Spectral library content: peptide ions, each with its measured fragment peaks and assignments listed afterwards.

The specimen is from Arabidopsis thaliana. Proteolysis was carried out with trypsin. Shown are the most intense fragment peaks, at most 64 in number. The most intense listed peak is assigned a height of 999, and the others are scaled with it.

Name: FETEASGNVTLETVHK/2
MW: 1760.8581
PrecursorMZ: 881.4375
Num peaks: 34
145.9431 67
147.1133 67 y1
163.0499 66
175.1202 94
199.1440 156
201.1231 128 int VT
229.1183 163
231.0978 243 int ET
249.1236 288 a2
266.1591 88 y2-H2O
270.1809 118
277.1178 472 b2
284.1716 216 y2
290.1466 92
302.1337 167 int TEA
311.1725 118
378.1653 118 b3
484.2887 240 y4
489.1994 161 b4-H2O
554.3283 149
579.8364 282
628.3326 227 y12++
661.3747 220
699.3652 131
743.3848 256 y14++
817.4562 182
827.4610 507 y7
859.4420 160
1040.5813 148 y9
1061.4792 151
1097.5936 468 y10
1184.6243 999 y11
1255.6560 630 y12
1305.9698 145
Est. probability: 0.99